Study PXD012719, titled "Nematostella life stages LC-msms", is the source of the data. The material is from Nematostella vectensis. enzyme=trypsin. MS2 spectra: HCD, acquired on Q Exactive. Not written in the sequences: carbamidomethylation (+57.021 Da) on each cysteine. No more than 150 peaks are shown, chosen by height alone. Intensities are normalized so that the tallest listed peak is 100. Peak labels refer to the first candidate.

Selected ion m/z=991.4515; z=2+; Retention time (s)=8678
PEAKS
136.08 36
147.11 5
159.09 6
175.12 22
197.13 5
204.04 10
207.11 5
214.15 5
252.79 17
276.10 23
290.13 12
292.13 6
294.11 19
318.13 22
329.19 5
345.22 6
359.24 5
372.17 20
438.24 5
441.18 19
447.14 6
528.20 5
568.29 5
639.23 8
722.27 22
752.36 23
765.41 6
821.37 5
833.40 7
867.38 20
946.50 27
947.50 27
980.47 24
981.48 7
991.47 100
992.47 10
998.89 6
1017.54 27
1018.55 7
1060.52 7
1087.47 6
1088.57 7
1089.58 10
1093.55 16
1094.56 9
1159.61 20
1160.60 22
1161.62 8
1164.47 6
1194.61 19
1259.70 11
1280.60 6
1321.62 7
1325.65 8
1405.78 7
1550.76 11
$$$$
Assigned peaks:
ion	m/z
y1 +K	147.11
y4 +SGF	438.24
y8	752.36
y9 +D	867.38
y10 +L	980.47
y11 +L	1093.55
y12 +T	1194.61
y13 +M	1325.65
b2 +[Carbamyl]-SY	294.11
b3 +F	441.18
b4 +S	528.20
b2-H2O	276.10
b5-H2O	639.23
internal-SGF	292.13
Y immonium	136.08
Best hit: [Carbamyl]-SYFSEMTLLDGGAESGFK (very likely)
Chemical formula: C87H128N20O31S
Share of listed intensity explained: 30%
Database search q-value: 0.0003
Taxon: Nematostella vectensis